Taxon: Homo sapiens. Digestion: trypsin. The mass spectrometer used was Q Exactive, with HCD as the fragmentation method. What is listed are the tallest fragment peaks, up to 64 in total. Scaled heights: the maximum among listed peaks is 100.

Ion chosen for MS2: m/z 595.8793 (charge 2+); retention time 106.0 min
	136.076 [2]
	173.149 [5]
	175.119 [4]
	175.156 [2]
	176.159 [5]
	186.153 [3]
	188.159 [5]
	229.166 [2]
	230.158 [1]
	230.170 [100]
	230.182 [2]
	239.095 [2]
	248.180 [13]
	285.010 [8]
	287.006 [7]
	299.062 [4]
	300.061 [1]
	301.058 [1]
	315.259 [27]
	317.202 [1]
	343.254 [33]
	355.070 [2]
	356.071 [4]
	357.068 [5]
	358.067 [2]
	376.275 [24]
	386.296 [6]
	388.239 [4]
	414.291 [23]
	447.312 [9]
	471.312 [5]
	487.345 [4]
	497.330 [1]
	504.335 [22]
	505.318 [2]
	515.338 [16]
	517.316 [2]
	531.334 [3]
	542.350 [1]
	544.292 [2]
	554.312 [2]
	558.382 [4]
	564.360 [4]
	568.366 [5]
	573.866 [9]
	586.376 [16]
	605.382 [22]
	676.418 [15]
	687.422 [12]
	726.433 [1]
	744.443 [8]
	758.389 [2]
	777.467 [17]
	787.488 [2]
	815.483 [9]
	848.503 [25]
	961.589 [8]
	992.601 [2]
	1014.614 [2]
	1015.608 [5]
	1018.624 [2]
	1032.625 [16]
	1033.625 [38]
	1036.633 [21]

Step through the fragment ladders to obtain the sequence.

The precursor's neutral mass is 1189.744 Da, given m/z 595.8793 and charge 2+.

Take water plus a proton (19.018) as the start and read the y series from the C-terminus:
y1 376.275: +357.257 = K(+229.16)
y2 447.312: +71.037 = A
y3 504.335: +57.023 = G
y4 605.382: +101.047 = T
y5 676.418: +71.036 = A
y6 777.467: +101.049 = T
y7 848.503: +71.036 = A
Mass difference, last y ion to MH+: 342.25 = L/I with the terminal +229.16

Take a proton (1.007) as the start and read the b series from the N-terminus:
b1 343.254: +342.247 = L/I with the terminal +229.16
b2 414.291: +71.037 = A
b3 515.338: +101.047 = T
b4 586.376: +71.038 = A
b5 687.422: +101.046 = T
b6 744.443: +57.021 = G
b7 815.483: +71.040 = A
Gap between the last b ion and the whole peptide (MH+, less water): 357.26 = K(+229.16)

Record: peptide (tmt)-LATATGAK(tmt), matched; mass 1189.744 Da, calculated. Telling L from I takes more than these masses.

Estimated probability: 0.99
Interpreted peaks:
- 230.170: intact tag
- 343.254: b1
- 315.259: a1
- 848.503: y7
- 376.275: y1
- 414.291: b2
- 605.382: y4
- 504.335: y3
- 777.467: y6
- 586.376: b4
- 515.338: b3
- 676.418: y5
- 687.422: b5
- 447.312: y2
- 815.483: b7
- 744.443: b6
- 386.296: a2
- 568.366: b4-H2O
- 558.382: a4
- 487.345: a3
- 787.488: a7
- 497.330: b3-H2O
- 726.433: b6-H2O